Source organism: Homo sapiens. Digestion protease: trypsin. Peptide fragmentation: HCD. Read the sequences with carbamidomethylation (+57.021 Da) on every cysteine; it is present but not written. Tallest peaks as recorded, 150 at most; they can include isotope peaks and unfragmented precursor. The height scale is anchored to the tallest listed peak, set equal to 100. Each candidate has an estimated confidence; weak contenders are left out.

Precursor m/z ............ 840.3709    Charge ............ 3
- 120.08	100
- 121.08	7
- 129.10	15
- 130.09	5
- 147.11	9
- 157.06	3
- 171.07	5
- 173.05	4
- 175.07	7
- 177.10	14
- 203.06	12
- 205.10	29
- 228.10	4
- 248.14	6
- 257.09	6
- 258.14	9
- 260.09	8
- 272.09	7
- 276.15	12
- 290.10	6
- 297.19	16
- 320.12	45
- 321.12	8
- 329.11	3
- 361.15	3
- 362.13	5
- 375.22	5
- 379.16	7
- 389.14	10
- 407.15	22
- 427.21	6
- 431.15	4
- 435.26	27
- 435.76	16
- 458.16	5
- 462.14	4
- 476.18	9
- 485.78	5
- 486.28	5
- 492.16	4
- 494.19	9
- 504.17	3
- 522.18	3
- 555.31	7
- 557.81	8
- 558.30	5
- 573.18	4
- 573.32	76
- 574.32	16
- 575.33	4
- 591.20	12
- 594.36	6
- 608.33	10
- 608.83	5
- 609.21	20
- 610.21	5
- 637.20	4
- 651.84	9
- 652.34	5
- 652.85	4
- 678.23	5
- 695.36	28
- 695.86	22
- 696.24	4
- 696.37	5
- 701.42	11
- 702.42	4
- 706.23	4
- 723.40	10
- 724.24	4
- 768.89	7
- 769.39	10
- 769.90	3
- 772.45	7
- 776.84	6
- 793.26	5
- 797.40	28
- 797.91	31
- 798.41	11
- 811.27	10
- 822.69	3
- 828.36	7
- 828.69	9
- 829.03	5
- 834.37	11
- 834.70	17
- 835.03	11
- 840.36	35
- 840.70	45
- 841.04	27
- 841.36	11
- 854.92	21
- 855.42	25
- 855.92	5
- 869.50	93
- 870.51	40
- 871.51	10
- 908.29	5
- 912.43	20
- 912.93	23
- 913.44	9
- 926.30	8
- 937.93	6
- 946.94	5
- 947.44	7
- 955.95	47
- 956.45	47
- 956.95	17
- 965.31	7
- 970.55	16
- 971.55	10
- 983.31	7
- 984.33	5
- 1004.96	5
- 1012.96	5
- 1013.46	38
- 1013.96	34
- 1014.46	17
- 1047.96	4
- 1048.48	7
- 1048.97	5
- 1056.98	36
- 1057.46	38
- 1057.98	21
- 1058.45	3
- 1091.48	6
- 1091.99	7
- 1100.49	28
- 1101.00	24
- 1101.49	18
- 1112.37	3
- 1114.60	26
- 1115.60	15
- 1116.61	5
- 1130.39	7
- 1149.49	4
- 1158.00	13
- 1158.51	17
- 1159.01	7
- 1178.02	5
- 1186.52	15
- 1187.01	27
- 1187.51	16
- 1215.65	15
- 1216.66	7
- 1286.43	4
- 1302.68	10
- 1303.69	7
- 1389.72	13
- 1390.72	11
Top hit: FGDSSDSDN[Deamidated]GFSSTGSTPAKPTVEK (near certain)
PTMs: deamidation on N9
Elemental formula: C105H159N27O45
Calculated mass: 2518.0983 Da
Error: -3.0 ppm
Bonds covered: 22 of 24
Stretches of unproven order: G15-S16, P21-T22
Fragment annotation:
- 120.08: immonium F
- 121.08: immonium F isotope
- 129.10: y1-H2O
- 130.09: y1-NH3
- 147.11: y1
- 157.06: int. SS-H2O
- 173.05: int. GD
- 175.07: int. SS
- 177.10: a2
- 203.06: int. DS
- 205.10: b2
- 258.14: y2-H2O
- 260.09: int. GDS
- 272.09: int. DSS-H2O
- 276.15: y2
- 290.10: int. DSS
- 297.19: int. PAK
- 320.12: b3
- 321.12: b3 isotope
- 375.22: y3
- 379.16: a4
- 389.14: b4-H2O
- 407.15: b4
- 427.21: int. PTVE
- 435.26: y8++
- 435.76: y8++ isotope
- 476.18: b5-H2O
- 485.78: y9++
- 486.28: y9++ isotope
- 494.19: b5
- 555.31: y5-H2O
- 557.81: y11++
- 558.30: y11++ isotope
- 573.32: y5
- 574.32: y5 isotope
- 575.33: y5 2nd isotope
- 591.20: b6-H2O
- 594.36: int. PAKPTV
- 608.33: y12++
- 608.83: y12++ isotope
- 609.21: b6
- 610.21: b6 isotope
- 651.84: y13++
- 652.34: y13++ isotope
- 652.85: y13++ 2nd isotope
- 678.23: b7-H2O
- 695.36: y14++
- 695.86: y14++ isotope
- 696.24: b7
- 696.37: y14++ 2nd isotope
- 701.42: y6
- 702.42: y6 isotope
- 768.89: y15++
- 769.39: y15++ isotope
- 769.90: y15++ 2nd isotope
- 772.45: y7
- 793.26: b8-H2O
- 797.40: y16++
- 797.91: y16++ isotope
- 798.41: y16++ 2nd isotope
- 811.27: b8
- 834.37: parent-H2O+++
- 834.70: parent-H2O+++ isotope
- 835.03: parent-H2O+++ 2nd isotope
- 854.92: y17++
- 855.42: y17++ isotope
- 855.92: y17++ 2nd isotope
- 869.50: y8
- 870.51: y8 isotope
- 871.51: y8 2nd isotope
- 908.29: b9-H2O
- 912.43: y18++
- 912.93: y18++ isotope
- 913.44: y18++ 2nd isotope
- 926.30: b9
- 946.94: y19-H2O++
- 947.44: y19-NH3++
- 955.95: y19++
- 956.45: y19++ isotope
- 956.95: y19++ 2nd isotope
- 965.31: b10-H2O
- 970.55: y9
- 971.55: y9 isotope
- 983.31: b10
- 1013.46: y20++
- 1013.96: y20++ isotope
- 1014.46: y20++ 2nd isotope
- 1047.96: y21-H2O++
- 1056.98: y21++
- 1091.48: y22-H2O++
- 1091.99: y22-H2O++ isotope
- 1100.49: y22++
- 1101.00: y22++ isotope
- 1101.49: y22++ 2nd isotope
- 1112.37: b11-H2O
- 1114.60: y11
- 1115.60: y11 isotope
- 1116.61: y11 2nd isotope
- 1130.39: b11
- 1149.49: y23-NH3++
- 1158.00: y23++
- 1158.51: y23++ isotope
- 1159.01: y23++ 2nd isotope
- 1186.52: y24++
- 1187.01: y24++ isotope
- 1187.51: y24++ 2nd isotope
- 1215.65: y12
- 1216.66: y12 isotope
- 1286.43: b13-H2O
- 1302.68: y13
- 1303.69: y13 isotope
- 1389.72: y14
- 1390.72: y14 isotope